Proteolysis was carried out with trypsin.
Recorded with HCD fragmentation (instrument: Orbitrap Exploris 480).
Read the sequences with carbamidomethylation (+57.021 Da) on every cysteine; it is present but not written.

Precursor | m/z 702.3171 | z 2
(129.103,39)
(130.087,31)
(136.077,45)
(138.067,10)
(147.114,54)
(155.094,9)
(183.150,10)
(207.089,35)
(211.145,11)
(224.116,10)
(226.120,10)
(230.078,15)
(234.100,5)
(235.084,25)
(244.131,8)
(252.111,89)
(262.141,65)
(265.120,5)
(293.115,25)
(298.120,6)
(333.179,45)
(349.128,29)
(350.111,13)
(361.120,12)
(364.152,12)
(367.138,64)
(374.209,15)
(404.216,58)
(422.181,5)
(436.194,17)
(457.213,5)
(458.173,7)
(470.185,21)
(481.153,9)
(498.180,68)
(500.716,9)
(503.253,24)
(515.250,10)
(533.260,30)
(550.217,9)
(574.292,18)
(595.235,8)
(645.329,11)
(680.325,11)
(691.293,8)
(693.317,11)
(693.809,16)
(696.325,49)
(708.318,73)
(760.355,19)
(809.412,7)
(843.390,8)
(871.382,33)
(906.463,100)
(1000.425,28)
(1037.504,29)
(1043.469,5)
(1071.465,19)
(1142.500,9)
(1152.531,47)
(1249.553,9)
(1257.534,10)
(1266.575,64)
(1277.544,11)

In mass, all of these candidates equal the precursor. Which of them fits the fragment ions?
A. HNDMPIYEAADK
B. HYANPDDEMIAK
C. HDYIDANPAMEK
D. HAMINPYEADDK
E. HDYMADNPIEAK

Choice A (HNDMPIYEAADK). The matched b and y ions number 23 for A, 3 for B, 4 for C, 5 for D and 4 for E.

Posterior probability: 0.99
What each peak is: 129.103 [y1-H2O+] | 130.087 [y1-NH3+] | 136.077 [immonium Y] | 147.114 [y1+] | 183.150 [int. PI-CO] | 211.145 [int. PI] | 224.116 [a2+] | 230.078 [int. ND] | 234.100 [b2-H2O+] | 235.084 [b2-NH3+] | 244.131 [y2-H2O+] | 252.111 [b2+] | 262.141 [y2+] | 265.120 [int. YE-CO] | 293.115 [int. YE] | 333.179 [y3+] | 349.128 [b3-H2O+] | 350.111 [b3-NH3+] | 361.120 [int. NDM] | 364.152 [int. YEA] | 367.138 [b3+] | 374.209 [int. PIY] | 404.216 [y4+] | 436.194 [b7++] | 457.213 [int. DMPI] | 458.173 [int. NDMP] | 470.185 [a4+] | 481.153 [b4-NH3+] | 498.180 [b4+] | 500.716 [b8++] | 503.253 [int. PIYE] | 515.250 [y5-H2O+] | 533.260 [y5+] | 574.292 [int. PIYEA] | 595.235 [b5+] | 645.329 [int. PIYEAA] | 680.325 [a6+] | 691.293 [b6-NH3+] | 693.317 [precursor-H2O++] | 693.809 [precursor-NH3++] | 696.325 [y6+] | 708.318 [b6+] | 809.412 [y7+] | 843.390 [a7+] | 871.382 [b7+] | 906.463 [y8+] | 1000.425 [b8+] | 1037.504 [y9+] | 1043.469 [a9+] | 1071.465 [b9+] | 1142.500 [b10+] | 1152.531 [y10+] | 1249.553 [y11-NH3+] | 1257.534 [b11+] | 1266.575 [y11+]